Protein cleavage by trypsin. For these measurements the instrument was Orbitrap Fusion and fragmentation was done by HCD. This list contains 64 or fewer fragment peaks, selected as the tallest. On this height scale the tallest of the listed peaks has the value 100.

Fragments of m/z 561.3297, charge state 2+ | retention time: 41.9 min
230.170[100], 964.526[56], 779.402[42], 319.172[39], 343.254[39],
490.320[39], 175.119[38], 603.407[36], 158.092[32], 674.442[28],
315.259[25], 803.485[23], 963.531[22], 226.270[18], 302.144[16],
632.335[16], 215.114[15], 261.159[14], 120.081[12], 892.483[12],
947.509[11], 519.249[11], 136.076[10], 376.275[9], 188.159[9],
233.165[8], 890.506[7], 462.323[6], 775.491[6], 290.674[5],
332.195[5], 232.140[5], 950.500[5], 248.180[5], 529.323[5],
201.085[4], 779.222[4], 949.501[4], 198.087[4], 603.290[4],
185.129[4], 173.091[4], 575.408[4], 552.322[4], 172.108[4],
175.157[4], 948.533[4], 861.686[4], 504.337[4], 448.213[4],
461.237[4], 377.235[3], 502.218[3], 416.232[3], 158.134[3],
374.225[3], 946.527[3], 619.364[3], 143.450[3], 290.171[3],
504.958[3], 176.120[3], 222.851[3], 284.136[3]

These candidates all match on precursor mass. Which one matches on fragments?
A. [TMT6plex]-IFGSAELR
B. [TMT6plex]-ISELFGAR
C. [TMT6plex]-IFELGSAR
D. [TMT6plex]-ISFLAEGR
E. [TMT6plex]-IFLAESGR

Choice E ([TMT6plex]-IFLAESGR).

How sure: 0.99
Peak annotations:
120.081	imm F
158.092	y1-17
173.091	int(AE-28)
175.119	y1
176.120	y1 13C
185.129	int(LA)
201.085	int(AE)
215.114	y2-17
230.170	whole tag
232.140	y2
233.165	int(FL-28)
261.159	int(FL)
302.144	y3-17
315.259	a1
319.172	y3
332.195	int(FLA)
343.254	b1
448.213	y4
461.237	int(FLAE)
462.323	a2
490.320	b2
502.218	y5-17
519.249	y5
552.322	prec-18^2
575.408	a3
603.407	b3
632.335	y6
674.442	b4
775.491	a5
779.402	y7
803.485	b5
890.506	b6